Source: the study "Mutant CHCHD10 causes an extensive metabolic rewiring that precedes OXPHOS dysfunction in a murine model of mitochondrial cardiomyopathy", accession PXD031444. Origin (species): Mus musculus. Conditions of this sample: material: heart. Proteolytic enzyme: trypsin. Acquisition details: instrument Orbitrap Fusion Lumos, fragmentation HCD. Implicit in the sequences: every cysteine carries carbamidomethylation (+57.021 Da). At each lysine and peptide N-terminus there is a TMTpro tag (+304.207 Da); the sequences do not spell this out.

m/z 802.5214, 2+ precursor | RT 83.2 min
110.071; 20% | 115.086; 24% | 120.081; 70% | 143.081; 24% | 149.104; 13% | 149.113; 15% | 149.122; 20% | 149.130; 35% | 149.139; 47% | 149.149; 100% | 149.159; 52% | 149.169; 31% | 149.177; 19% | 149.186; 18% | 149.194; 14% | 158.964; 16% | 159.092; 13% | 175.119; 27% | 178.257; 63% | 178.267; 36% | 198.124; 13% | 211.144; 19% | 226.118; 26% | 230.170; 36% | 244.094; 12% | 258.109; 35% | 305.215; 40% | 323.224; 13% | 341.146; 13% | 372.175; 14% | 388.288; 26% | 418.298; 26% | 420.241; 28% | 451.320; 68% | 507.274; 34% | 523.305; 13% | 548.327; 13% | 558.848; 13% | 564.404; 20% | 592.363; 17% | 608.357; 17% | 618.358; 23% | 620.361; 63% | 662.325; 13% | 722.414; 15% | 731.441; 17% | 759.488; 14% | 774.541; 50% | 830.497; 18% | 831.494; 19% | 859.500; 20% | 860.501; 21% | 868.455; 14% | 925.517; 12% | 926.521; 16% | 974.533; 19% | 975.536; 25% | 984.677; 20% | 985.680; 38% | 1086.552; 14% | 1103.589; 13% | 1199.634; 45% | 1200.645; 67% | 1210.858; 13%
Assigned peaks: 451.320 (y1 +K); 564.404 (y2 +I); 774.541 (y4 +PI); 984.677 (y6 +PL); 420.241 (b1 +D); 507.274 (b2 +S); 620.361 (b3 +I); 830.497 (b5 +PL); 592.363 (a3); 305.215 (tag ion); 831.494 (b5 iso1)
ID: DSIPLPIIK, 99%
Modified residues: only the fixed ones
Formula: C63[13C]14H132N12[15N]4O19
Calculated mass: 1603.0206 Da
Share of listed intensity explained: 22%
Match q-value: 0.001
Protein match: Ral GTPase-activating protein subunit beta (Ralgapb, Q8BQZ4)
Residues: 102-110
Taxon: Mus musculus
Precursor neutral mass: 1603.028 Da